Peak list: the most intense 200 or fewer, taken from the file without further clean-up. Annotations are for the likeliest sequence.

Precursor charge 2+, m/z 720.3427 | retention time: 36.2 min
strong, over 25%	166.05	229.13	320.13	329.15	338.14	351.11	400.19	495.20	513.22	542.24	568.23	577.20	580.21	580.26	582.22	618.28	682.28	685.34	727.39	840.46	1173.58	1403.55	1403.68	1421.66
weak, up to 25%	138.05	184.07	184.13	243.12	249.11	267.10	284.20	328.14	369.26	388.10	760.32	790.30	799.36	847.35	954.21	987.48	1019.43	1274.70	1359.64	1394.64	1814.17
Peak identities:
| m/z | ion |
|---|---|
| 166.05 | y1 +M[Oxidation] |
| 267.10 | y2 +T |
| 338.14 | y3 +A |
| 284.20 | b3 +ALV |
| 727.39 | b6 +EQW |
| 840.46 | b7 +I |
| 1173.58 | b10 +DFA |
| 320.13 | y3-H2O |
| 582.22 | y5-H2O |
Likeliest peptide: ALVEQWIDFATM[Oxidation] 90%
Mods: oxidation on M12
Molecular formula: C66H98N14O20S
Matched intensity: 22%
Bond coverage: 6 of 11
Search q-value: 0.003
Observed mass: 1438.671 Da
Order not shown by the fragments: A1-V3, E4-W6, D8-F9

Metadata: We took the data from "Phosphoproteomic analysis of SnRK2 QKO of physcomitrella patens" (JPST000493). Experimental condition: organism: Physcomitrella patens. Proteolytic enzyme: trypsin. Note that the instrument was TripleTOF 5600.